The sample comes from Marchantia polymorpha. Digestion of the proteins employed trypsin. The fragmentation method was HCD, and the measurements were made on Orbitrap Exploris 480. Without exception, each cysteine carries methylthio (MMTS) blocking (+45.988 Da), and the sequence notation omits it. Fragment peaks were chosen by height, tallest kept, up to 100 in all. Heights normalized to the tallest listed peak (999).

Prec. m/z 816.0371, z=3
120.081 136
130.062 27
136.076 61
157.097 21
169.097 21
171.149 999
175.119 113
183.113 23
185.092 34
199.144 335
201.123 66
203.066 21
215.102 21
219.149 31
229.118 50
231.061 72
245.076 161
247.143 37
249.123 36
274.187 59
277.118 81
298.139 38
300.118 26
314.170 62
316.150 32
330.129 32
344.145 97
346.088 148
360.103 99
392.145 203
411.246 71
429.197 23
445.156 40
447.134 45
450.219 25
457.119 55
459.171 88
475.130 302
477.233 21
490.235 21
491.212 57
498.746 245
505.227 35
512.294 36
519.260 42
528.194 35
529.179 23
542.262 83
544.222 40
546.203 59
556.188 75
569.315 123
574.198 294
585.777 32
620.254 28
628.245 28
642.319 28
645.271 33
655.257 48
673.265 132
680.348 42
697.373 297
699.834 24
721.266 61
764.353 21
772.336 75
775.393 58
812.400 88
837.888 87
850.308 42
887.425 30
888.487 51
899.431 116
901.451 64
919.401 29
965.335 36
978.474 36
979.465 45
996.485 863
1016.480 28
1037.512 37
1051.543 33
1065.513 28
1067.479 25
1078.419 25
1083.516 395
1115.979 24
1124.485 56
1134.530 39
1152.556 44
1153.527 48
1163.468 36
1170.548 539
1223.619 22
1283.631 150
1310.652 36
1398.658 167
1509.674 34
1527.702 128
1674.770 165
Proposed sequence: VVDDDEVFEDLSSPSDQGTHVR (confidence 99%)
Formula: C102H156N28O42
Calculated mass: 2445.0932 Da
Matched intensity: 85%
Cleavages seen: 20 of 21
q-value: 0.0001
Protein match: Uncharacterized protein (AXG93_1823s1020, A0A176VWK6)
Position in protein: 1789-1810
Organism: Marchantia polymorpha
Precursor neutral mass: 2445.089 Da
Residues whose order the peaks leave open: none
Identified fragments: 175.119 is y1+; 274.187 is y2+; 411.246 is y3+; 512.294 is y4+; 569.315 is y5+; 697.373 is y6+; 812.400 is y7+; 899.431 is y8+; 450.219 is y8++; 996.485 is y9+; 498.746 is y9++; 1083.516 is y10+; 542.262 is y10++; 1170.548 is y11+; 585.777 is y11++; 1283.631 is y12+; 642.319 is y12++; 1398.658 is y13+; 699.834 is y13++; 1527.702 is y14+; 764.353 is y14++; 1674.770 is y15+; 837.888 is y15++; 887.425 is y16++; 1124.485 is y20++; 199.144 is b2+; 314.170 is b3+; 429.197 is b4+; 544.222 is b5+; 673.265 is b6+; 772.336 is b7+; 919.401 is b8+; 1163.468 is b10+; 680.348 is y6-NH3+; 978.474 is y9-H2O+; 979.465 is y9-NH3+; 490.235 is y9-NH3++; 1065.513 is y10-H2O+; 1153.527 is y11-NH3+; 1115.979 is y20-NH3++; 655.257 is b6-H2O+; 171.149 is a2+; 645.271 is a6+; 157.097 is internal SP-CO; 183.113 is internal LS-H2O; 185.092 is internal SP; 201.123 is internal LS; 203.066 is internal SD; 215.102 is internal VD; 219.149 is internal VF-CO; 229.118 is internal EV; 231.061 is internal DD; 245.076 is internal DE; 247.143 is internal VF; 249.123 is internal FE-CO; 277.118 is internal FE; 298.139 is internal DLS-H2O; 300.118 is internal PSD; 316.150 is internal DLS; 330.129 is internal VDD; 344.145 is internal DEV; 346.088 is internal DDD; 360.103 is internal DDE; 392.145 is internal FED; 445.156 is internal VDDD; 459.171 is internal DDEV; 475.130 is internal DDDE; 491.212 is internal DEVF; 505.227 is internal EVFE; 120.081 is immonium F